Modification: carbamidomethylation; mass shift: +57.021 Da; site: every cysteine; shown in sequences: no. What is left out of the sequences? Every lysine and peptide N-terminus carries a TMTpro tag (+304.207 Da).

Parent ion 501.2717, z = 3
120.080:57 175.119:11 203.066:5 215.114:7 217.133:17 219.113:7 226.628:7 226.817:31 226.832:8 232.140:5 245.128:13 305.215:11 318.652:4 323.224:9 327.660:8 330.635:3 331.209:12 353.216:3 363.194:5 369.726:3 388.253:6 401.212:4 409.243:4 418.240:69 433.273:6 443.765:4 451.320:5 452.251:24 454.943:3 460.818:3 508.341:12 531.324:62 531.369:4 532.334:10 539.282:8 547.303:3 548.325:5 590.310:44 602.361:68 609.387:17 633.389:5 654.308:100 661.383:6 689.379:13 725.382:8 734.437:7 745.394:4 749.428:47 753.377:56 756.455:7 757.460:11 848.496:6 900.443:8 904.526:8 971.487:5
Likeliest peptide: M(+15.99)SDVFALSVGR
How sure: very strong, 99%
Not ruled out: -
Modifications: oxidation on M1; Theoretical neutral mass: 1500.7931 Da; Cleavages seen: 10 of 10; From protein: Porin (Bd0459, Q6MQK7); Protein's organism: Bdellovibrio bacteriovorus; Measured neutral mass: 1500.793 Da; Residues the ladder does not order: none
Labelled peaks: immonium F = 120.08 | y1 = 175.12 | SD internal = 203.07 | y2-NH3 = 215.11 | FA internal = 219.11 | y2 = 232.14 | intact tag = 305.22 | y3 = 331.21 | y4-NH3 = 401.21 | y4 = 418.24 | b1 = 452.25 | y5 = 531.32 | b2 = 539.28 | b3-CH4SO = 590.31 | y6 = 602.36 | b3 = 654.31 | b4-CH4SO = 689.38 | a4 = 725.38 | y7 = 749.43 | b4 = 753.38 | y8 = 848.50 | b5 = 900.44 | b6 = 971.49

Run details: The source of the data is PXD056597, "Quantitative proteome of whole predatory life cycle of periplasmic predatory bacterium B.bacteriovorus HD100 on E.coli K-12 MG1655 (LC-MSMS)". Sampled organism(s): Bdellovibrio bacteriovorus HD100. The sample: strain: HD100 and K-12 MG1655; material: cell pellet; genotype: wild type; medium: Ca/HEPES buffer. The digestion used trypsin. Source instrument: Orbitrap Fusion Lumos.